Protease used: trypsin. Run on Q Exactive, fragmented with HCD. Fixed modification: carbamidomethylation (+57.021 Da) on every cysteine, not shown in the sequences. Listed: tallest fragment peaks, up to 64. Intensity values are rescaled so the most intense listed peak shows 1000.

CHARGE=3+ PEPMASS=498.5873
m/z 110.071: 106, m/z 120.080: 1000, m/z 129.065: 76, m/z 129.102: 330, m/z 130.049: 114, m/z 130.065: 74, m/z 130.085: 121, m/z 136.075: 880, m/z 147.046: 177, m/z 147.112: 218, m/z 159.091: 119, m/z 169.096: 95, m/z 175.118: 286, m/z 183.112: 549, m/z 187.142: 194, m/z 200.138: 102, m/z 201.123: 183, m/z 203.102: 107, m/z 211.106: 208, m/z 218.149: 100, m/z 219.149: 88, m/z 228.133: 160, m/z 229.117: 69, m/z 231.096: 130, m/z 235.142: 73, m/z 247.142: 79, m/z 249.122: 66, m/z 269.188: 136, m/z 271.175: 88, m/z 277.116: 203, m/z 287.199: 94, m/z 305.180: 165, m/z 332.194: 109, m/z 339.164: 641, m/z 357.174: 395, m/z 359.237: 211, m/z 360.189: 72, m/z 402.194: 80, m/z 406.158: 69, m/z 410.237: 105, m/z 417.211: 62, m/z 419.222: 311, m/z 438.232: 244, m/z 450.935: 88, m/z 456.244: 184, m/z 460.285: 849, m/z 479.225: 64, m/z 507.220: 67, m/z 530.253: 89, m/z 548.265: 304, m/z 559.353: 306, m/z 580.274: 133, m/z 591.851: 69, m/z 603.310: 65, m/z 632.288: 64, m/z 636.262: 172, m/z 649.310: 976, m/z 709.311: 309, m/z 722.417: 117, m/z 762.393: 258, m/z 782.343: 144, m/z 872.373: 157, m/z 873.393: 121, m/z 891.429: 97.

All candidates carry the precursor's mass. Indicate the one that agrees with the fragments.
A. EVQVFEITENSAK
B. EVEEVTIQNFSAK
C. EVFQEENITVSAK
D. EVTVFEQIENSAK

(A)
Matched b and y ion counts: 12 for A, 4 for B, 4 for C and 6 for D.

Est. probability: 0.99
Fragment annotation:
- 120.080: imm F
- 129.102: y1-H2O
- 130.085: y1-NH3
- 147.112: y1
- 200.138: y2-H2O
- 201.123: a2
- 203.102: internal-TE-CO
- 211.106: b2-H2O
- 218.149: y2
- 219.149: internal-VF-CO
- 228.133: internal-VQ
- 229.117: b2
- 231.096: internal-TE
- 247.142: internal-VF
- 249.122: internal-FE-CO
- 277.116: internal-FE
- 305.180: y3
- 339.164: b3-H2O
- 357.174: b3
- 402.194: y4-NH3
- 419.222: y4
- 438.232: b4-H2O
- 456.244: b4
- 530.253: y5-H2O
- 548.265: y5
- 603.310: b5
- 632.288: y6-NH3
- 649.310: y6
- 762.393: y7
- 891.429: y8